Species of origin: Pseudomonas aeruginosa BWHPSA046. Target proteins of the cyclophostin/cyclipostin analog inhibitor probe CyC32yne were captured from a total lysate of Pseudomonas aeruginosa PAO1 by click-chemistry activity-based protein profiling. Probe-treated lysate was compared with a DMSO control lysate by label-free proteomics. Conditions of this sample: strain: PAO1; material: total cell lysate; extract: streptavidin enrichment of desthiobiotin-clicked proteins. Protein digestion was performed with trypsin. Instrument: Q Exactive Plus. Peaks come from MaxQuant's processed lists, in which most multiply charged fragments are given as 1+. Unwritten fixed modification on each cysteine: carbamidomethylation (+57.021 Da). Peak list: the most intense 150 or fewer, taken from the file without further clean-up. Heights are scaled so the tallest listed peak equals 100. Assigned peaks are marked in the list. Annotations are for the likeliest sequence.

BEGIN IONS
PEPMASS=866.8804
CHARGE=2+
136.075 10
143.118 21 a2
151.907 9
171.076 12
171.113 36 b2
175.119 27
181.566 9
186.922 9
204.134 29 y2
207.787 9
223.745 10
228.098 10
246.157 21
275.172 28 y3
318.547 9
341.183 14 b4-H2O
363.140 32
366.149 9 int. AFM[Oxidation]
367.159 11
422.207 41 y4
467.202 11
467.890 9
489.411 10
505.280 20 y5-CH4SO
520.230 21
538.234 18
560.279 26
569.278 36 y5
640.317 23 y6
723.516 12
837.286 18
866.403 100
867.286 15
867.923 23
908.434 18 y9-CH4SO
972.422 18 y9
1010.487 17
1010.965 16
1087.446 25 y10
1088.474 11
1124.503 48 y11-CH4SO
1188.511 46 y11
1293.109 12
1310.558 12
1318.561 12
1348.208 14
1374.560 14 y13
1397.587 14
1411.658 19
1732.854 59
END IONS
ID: GITSGETDGM[Oxidation]QAFM[Oxidation]AGK (secure)
PTMs: oxidation on M10 and oxidation on M14; Calculated mass: 1731.7444 Da; Error: +1.1 ppm; Bond coverage: 10 of 16; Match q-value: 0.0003; Source protein: SCP-2 family sterol carrier protein (ALP65_03631, A0A2V4GHD2); Residues: 69-85; Order taken from the database: G1-I2, T3-S4, G5-E6, G9-Q11, G16-K17